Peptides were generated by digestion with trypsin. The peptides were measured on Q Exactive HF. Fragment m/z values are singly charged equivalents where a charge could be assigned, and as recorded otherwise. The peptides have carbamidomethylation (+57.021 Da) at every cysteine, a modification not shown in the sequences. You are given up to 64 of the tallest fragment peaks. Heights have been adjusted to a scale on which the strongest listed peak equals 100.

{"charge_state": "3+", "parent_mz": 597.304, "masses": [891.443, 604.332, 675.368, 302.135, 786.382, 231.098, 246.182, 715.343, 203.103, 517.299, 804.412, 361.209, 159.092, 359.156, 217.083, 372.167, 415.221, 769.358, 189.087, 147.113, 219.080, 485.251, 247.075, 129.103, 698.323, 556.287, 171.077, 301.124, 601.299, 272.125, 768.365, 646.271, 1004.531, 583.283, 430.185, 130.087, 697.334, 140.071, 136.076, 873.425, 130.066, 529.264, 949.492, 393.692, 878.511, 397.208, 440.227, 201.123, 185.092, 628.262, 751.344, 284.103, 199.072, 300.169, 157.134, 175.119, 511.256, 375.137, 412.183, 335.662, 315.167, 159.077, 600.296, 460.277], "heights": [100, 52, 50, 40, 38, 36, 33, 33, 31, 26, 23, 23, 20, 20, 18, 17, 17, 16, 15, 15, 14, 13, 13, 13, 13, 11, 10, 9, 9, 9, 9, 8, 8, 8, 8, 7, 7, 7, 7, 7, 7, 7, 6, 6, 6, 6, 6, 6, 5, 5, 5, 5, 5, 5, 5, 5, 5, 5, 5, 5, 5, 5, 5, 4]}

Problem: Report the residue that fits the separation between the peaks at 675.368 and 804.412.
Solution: The two peaks differ by 129.044; this matches glutamate (E), residue mass 129.043.

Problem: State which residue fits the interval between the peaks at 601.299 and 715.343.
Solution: Subtraction gives 114.044, which matches the residue mass of asparagine (N) (114.043).

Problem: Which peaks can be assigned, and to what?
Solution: 147.113 (y1+), 246.182 (y2+), 361.209 (y3+), 460.277 (y4+), 517.299 (y5+), 604.332 (y6+), 675.368 (y7+), 804.412 (y8+), 891.443 (y9+), 1004.531 (y10+), 231.098 (b2+), 302.135 (b3+), 415.221 (b4+), 601.299 (b5+), 715.343 (b6+), 786.382 (b7+), 129.103 (y1-H2O+), 130.087 (y1-NH3+), 397.208 (b4-H2O+), 583.283 (b5-H2O+), 697.334 (b6-H2O+), 698.323 (b6-NH3+), 768.365 (b7-H2O+), 769.358 (b7-NH3+), 203.103 (a2+), 159.077 (internal AS), 189.087 (internal SE-CO), 199.072 (internal SE-H2O), 201.123 (internal LS), 217.083 (internal SE), 272.125 (internal GVD), 300.169 (internal LW), 315.167 (internal ASGV), 359.156 (internal SGVD), 372.167 (internal WNA), 485.251 (internal ALWN), 159.092 (W immonium)

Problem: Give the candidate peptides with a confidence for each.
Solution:
1) TEALWNALSEASGVDVK (secure)

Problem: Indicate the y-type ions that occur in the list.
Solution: y1, y2, y3, y4, y5, y6, y7, y8, y9 and y10.

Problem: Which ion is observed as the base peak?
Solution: The peak at m/z 891.443 belongs to y9+, i.e. the last 9 residues (SEASGVDVK), charge 1+.

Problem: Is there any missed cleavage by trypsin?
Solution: No site was missed.